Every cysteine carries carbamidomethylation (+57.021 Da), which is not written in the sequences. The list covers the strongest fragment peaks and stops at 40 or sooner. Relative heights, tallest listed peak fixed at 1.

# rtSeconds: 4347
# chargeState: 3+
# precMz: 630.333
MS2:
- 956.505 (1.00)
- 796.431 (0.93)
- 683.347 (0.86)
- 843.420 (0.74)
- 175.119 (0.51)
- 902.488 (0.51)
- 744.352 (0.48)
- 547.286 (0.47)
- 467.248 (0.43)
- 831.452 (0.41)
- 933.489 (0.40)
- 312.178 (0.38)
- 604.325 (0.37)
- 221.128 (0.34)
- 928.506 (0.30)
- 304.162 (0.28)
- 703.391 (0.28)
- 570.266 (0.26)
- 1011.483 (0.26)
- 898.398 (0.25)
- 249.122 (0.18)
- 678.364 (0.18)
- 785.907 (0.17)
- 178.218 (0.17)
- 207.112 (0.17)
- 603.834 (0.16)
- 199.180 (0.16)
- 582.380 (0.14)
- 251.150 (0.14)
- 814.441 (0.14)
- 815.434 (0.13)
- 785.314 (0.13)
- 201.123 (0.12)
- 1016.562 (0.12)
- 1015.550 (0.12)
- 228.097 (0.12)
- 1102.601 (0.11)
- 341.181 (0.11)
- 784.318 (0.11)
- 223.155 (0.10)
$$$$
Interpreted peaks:
mz,ion
175.119,y1
312.178,y2
570.266,y4
683.347,y5
796.431,y6
933.489,y7
467.248,y7++
744.352,b6
843.420,b7
956.505,b8
547.286,b9++
603.834,b10++
928.506,a8
223.155,internal IH-CO
251.150,internal IH
Putative IDs: {"TRDELEVIHLIEEHR": 0.99}
Molecular formula: C81H133N25O27; Cleavages seen: 8 of 14; Order not shown by the fragments: T1-E6

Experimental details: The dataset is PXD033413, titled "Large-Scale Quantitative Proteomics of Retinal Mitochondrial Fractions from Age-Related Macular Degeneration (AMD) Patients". Sample origin: Homo sapiens. Sample details: material: retinal pigment epithelium, organelle-enriched fraction; clinical group: no AMD (Minnesota Grading System stage 1). For digestion, trypsin was used. MS used: Orbitrap Fusion Lumos.